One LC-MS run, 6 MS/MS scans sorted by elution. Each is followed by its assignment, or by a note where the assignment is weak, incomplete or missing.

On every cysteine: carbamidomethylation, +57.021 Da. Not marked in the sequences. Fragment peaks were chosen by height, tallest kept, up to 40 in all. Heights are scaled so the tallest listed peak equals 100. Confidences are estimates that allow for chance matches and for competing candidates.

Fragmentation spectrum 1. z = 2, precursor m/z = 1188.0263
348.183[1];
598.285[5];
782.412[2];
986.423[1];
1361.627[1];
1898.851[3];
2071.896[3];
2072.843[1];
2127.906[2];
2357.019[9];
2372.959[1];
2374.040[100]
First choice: FVN[+0.9840]DPYNYNSTYNAISYSGGK
Confidence: 50%
Other contenders: FVNDPYNYNSTYNAISYSGGK at M+1 [30%]
Identified fragments, taking the likeliest candidate: 348.18 (y4), 598.29 (y6), 782.41 (y8), 1361.63 (y13), 1898.85 (y17)

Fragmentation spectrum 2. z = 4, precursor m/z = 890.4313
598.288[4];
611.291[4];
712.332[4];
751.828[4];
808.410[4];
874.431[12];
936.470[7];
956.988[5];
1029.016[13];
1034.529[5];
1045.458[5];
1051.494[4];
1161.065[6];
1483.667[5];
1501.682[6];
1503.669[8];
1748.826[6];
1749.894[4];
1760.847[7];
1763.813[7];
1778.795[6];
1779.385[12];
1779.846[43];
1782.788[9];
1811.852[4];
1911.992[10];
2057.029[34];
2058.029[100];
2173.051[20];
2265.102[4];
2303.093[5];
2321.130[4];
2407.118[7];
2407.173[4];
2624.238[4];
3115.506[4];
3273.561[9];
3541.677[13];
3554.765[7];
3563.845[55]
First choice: VWASHNLGADTSFDPNVPVKEIHGNYYQ[+0.9840]WGR
Confidence: 45%
Other contenders: VWASHNLGADTSFDPNVPVKEIHGN[+0.9840]YYQWGR [30%]
Identified fragments, taking the likeliest candidate: 712.33 (y11(2+)), 874.43 (y14(2+)), 2058.03 (y17), 2173.05 (y18), 2407.17 (y20), 3115.51 (y27), 3273.56 (y29), 808.41 (b7), 936.47 (b9), 1051.49 (b10), 1501.68 (b14), 1811.85 (b17), 2265.10 (b21), 2303.09 (y19-NH3), 611.29 (b12-H2O(2+)), 1483.67 (b14-H2O), 1779.85 (p(2+))

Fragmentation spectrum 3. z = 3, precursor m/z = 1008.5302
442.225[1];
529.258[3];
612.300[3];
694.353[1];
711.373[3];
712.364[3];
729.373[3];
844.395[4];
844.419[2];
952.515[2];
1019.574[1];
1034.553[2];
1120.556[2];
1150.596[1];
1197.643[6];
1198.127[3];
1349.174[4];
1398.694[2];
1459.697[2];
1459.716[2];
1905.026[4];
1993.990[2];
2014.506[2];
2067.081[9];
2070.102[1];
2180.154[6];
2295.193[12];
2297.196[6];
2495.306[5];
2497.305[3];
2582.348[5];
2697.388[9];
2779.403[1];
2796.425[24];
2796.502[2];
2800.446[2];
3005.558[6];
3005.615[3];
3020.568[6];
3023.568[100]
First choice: NIVN[+0.9840]STVDIYPSQVKDVMTISSKENLK
Confidence: 85%
Other contenders: N[+0.9840]IVNSTVDIYPSQVKDVMTISSKENLK [5%]
Identified fragments, taking the likeliest candidate: 1019.57 (y9), 1150.60 (y10), 952.52 (y17(2+)), 2067.08 (y18), 2180.15 (y19), 2295.19 (y20), 1197.64 (y21(2+)), 2495.31 (y22), 2582.35 (y23), 2697.39 (y24), 1349.17 (y24(2+)), 2796.43 (y25), 1398.69 (y25(2+)), 442.23 (b4), 529.26 (b5), 729.37 (b7), 844.40 (b8), 1120.56 (b10), 2779.40 (y25-NH3), 612.30 (b6-H2O), 711.37 (b7-H2O), 712.36 (b7-NH3), 3023.57 (p)

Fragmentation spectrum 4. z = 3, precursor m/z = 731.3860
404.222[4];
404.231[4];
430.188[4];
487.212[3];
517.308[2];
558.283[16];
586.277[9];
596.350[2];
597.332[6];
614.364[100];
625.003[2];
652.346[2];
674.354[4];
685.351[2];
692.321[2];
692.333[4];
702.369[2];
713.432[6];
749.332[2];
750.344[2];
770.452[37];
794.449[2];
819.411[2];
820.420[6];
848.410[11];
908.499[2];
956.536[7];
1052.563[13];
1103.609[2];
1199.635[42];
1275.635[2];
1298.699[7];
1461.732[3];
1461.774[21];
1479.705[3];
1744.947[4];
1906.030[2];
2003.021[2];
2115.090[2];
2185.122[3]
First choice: NN[+0.9840]GAQVNKYVFWGVPITQR
Confidence: 60%
Other contenders: N[+0.9840]NGAQVNKYVFWGVPITQR [15%]; NNGAQVNKYVFWGVPITQR at M+1 [5%]; NNGAQ[+0.9840]VNKYVFWGVPITQR [5%]
Identified fragments, taking the likeliest candidate: 404.22 (y3), 517.31 (y4), 614.36 (y5), 713.43 (y6), 770.45 (y7), 956.54 (y8), 1103.61 (y9), 1906.03 (y16), 1479.71 (b13), 596.35 (y5-H2O), 597.33 (y5-NH3), 674.35 (y11-H2O(2+))

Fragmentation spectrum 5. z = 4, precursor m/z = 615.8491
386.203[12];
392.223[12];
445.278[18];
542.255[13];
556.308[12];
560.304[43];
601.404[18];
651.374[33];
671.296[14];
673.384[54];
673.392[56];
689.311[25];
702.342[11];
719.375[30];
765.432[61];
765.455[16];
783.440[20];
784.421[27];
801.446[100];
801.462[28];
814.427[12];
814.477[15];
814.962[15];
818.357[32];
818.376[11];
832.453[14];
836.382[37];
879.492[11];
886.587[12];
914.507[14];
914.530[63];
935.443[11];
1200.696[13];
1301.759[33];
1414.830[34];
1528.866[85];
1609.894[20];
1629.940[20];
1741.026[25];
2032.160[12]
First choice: NLVTGAYLVN[+0.9840]ITDEAGKVVLNKK
Confidence: 85%
Other contenders: none close
Identified fragments: 601.40 (y5), 1200.70 (y11), 1301.76 (y12), 651.37 (y12(2+)), 1414.83 (y13), 765.43 (y14(2+)), 814.96 (y15(2+)), 556.31 (b6), 719.38 (b7), 832.45 (b8), 702.34 (b7-NH3), 914.51 (b9-NH3), 386.20 (EAGK internal)

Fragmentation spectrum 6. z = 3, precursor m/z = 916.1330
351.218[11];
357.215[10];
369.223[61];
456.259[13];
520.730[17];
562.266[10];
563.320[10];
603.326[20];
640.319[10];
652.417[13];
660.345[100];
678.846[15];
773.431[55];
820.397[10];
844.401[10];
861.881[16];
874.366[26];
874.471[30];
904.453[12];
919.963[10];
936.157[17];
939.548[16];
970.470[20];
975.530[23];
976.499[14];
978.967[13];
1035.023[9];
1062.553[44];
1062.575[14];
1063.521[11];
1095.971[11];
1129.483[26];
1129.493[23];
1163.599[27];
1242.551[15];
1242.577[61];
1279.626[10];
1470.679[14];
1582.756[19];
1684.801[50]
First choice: IGMGTN[+0.9840]SPDPSAILDLTSTTLGFSPPR
Confidence: 85%
Other contenders: none close
Identified fragments: 369.22 (y3), 456.26 (y4), 603.33 (y5), 660.35 (y6), 773.43 (y7), 874.47 (y8), 975.53 (y9), 1062.55 (y10), 1163.60 (y11), 874.37 (b9), 1129.48 (b12), 1242.58 (b13), 1470.68 (b15), 1684.80 (b17), 1279.63 (y25-H2O(2+))

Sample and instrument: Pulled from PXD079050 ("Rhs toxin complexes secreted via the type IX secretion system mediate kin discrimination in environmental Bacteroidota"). Species of origin: Chryseobacterium nematophagum. Proteolytic enzyme: trypsin. MS instrument: timsTOF HT.